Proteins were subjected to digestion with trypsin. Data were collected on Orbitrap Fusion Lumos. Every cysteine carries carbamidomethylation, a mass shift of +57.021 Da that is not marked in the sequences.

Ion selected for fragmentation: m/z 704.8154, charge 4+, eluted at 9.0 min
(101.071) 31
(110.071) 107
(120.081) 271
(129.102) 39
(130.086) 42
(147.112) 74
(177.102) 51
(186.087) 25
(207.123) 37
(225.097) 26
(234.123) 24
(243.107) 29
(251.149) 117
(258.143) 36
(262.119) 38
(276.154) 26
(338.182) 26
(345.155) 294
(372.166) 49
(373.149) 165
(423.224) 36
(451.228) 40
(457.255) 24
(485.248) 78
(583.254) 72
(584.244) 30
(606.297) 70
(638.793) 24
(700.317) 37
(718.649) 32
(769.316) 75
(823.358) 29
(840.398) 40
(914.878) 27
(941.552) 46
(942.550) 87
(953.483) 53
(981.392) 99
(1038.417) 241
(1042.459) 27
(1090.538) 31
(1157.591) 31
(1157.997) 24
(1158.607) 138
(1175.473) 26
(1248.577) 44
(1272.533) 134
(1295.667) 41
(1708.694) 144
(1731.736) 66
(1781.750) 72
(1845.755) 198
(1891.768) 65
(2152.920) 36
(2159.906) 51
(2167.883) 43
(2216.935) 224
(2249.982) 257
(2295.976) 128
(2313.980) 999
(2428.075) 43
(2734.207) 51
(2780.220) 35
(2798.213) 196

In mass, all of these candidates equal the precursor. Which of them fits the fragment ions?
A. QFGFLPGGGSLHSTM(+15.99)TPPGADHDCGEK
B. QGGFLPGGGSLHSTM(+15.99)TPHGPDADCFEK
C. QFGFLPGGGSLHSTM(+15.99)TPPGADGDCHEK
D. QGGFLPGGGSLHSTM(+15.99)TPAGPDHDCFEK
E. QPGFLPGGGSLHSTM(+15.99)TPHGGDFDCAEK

The answer is B, QGGFLPGGGSLHSTM(+15.99)TPHGPDADCFEK. Number of matched b and y ions: 3 for A, 16 for B, 3 for C, 13 for D and 3 for E.

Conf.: 99%
Assigned peaks:
* 101.071 = a1
* 110.071 = imm H
* 120.081 = imm F
* 129.102 = y1-H2O
* 130.086 = y1-NH3
* 147.112 = y1
* 186.087 = b2
* 225.097 = b3-H2O
* 243.107 = b3
* 251.149 = internal LH
* 258.143 = y2-H2O
* 262.119 = internal GGF
* 276.154 = y2
* 338.182 = internal SLH
* 372.166 = b4-H2O
* 373.149 = b4-NH3
* 423.224 = y3
* 485.248 = b5-H2O
* 583.254 = y4
* 700.317 = precursor-H2O^4
* 769.316 = y6
* 840.398 = b10-H2O
* 953.483 = b11-H2O
* 981.392 = y8
* 1038.417 = y9
* 1090.538 = b12-H2O
* 1175.473 = y10
* 1272.533 = y11
* 1708.694 = y15
* 1781.750 = y16-CH4SO
* 1845.755 = y16
* 2152.920 = y21-CH4SO
* 2159.906 = y20
* 2216.935 = y21
* 2249.982 = y22-CH4SO
* 2295.976 = y22-H2O
* 2313.980 = y22